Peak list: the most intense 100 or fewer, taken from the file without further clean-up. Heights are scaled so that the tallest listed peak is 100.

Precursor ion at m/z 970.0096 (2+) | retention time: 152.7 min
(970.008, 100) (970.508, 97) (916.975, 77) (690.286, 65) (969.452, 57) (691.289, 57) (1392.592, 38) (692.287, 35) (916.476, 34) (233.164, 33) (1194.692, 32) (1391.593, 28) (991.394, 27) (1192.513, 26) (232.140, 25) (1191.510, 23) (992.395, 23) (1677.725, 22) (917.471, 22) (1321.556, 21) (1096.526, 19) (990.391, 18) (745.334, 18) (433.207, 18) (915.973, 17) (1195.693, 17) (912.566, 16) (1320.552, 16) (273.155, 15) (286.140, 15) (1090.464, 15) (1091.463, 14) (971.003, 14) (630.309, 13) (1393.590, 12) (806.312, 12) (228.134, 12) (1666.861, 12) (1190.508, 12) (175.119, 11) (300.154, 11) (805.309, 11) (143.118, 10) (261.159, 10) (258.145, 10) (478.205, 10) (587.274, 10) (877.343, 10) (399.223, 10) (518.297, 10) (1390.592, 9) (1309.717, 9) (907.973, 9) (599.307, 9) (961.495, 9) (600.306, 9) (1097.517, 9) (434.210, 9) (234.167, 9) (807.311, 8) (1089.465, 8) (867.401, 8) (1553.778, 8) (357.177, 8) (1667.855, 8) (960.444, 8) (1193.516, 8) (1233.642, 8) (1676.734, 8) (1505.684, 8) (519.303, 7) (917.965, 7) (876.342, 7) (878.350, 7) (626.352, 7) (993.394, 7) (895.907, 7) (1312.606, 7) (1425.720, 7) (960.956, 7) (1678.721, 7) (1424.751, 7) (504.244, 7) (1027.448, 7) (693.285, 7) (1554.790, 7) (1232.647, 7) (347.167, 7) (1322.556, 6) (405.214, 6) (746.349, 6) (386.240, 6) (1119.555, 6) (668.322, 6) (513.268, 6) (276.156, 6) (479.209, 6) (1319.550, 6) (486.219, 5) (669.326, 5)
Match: SK[+57.0215]LEDDPANPELILTAR
Probability: 0.25
Lower-ranked matches: [+57.0215]-SKLEDDPANPELILTAR (prob. 0.10)
The peaks do not settle the modification site.
Annotated peaks, taking the likeliest candidate: 175.12 = y1+, 912.57 = y8+, 1194.69 = y11+, 1309.72 = y12+, 1424.75 = y13+, 1553.78 = y14+, 1666.86 = y15+, 273.16 = b2+, 386.24 = b3+, 630.31 = b5+, 745.33 = b6+, 961.50 = prec-NH3++, 970.01 = prec++, 970.51 = prec++ 13C, 971.00 = prec++ 13C2, 1195.69 = y11+ 13C, 1554.79 = y14+ 13C, 1667.86 = y15+ 13C

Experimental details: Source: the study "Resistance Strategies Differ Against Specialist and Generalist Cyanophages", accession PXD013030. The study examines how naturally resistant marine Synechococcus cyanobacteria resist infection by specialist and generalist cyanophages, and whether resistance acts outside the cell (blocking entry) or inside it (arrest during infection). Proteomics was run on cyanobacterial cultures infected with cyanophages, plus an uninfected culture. Experimental condition: organism: Synechococcus; treatment: cyanophage infection. Digestion was done with trypsin. For these measurements the instrument was Q Exactive and fragmentation was done by HCD.